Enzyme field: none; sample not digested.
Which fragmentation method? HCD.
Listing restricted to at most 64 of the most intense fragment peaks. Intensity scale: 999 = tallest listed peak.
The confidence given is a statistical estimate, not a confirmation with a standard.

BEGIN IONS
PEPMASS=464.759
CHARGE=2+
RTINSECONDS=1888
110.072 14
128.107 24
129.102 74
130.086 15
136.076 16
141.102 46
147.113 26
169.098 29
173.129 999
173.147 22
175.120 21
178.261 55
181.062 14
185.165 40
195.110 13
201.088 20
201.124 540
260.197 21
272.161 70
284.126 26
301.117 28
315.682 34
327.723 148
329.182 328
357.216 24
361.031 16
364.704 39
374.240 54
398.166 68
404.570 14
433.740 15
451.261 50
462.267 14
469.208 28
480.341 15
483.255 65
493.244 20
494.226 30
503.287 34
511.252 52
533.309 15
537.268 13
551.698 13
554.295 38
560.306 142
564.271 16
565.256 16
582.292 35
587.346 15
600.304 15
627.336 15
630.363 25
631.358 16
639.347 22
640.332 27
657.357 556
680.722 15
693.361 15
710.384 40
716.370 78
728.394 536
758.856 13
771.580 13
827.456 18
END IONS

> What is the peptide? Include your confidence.
TVAPGENLK
Estimated confidence: near certain, 99%
Alternative assignments: -

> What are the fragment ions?
147.113 y1, 260.197 y2, 374.240 y3, 503.287 y4, 560.306 y5, 657.357 y6, 329.182 y6(2+), 728.394 y7, 364.704 y7(2+), 827.456 y8, 201.124 b2, 272.161 b3, 129.102 y1-H2O, 130.086 y1-NH3, 357.216 y3-NH3, 639.347 y6-H2O, 640.332 y6-NH3, 710.384 y7-H2O, 537.268 b6-H2O, 173.129 a2, 141.102 int(AP-CO), 169.098 int(AP), 284.126 int(PGE), 301.117 int(GEN), 398.166 int(PGEN), 511.252 int(PGENL)

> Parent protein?
Eukaryotic peptide chain release factor GTP-binding subunit ERF3A (GSPT1, P15170), residues 355 to 363.

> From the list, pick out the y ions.
y1, y2, y3, y4, y5, y6, y7 and y8.

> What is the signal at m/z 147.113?
Identity of m/z 147.113: y1 - the last residue (K), charge 1+.